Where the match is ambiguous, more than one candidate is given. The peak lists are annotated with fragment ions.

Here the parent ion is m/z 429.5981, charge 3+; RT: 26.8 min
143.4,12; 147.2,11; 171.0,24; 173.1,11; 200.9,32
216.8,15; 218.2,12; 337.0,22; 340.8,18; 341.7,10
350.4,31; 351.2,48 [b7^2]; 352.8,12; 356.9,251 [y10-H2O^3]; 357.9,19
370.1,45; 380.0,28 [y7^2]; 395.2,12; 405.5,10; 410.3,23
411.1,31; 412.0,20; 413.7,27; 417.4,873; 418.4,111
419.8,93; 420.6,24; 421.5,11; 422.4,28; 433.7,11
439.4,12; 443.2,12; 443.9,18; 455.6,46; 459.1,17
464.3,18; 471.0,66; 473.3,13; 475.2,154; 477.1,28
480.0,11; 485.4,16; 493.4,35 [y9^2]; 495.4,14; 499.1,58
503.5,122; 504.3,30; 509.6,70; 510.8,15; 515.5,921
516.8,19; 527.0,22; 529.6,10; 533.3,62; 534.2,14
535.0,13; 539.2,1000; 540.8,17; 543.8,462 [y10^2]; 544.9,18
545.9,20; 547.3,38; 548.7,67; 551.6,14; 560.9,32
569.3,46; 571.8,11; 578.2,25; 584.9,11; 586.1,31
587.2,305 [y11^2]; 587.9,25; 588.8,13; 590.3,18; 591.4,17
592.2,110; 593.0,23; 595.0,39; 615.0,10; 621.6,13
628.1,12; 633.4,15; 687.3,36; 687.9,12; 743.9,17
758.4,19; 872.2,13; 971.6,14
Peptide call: LSTQVATILRGK
Certainty: very likely
Mods: none | Intensity explained: 18% | Source protein: Large ribosomal subunit protein uL13 (rplM, A0A2T5IHD5) | Protein positions: 29-40

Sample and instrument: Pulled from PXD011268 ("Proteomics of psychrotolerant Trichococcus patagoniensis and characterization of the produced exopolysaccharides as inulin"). organism=Trichococcus patagoniensis. The sample: strain: DSM 18806T; material: cells; treatment: growth at 0 °C; extract: French press lysate, in-gel tryptic digest; fraction: gel slice d. enzyme=trypsin. Peptides were fragmented with CID and the spectra were recorded on LTQ Orbitrap. Fragments were measured at unit resolution, so match them within 0.5 m/z.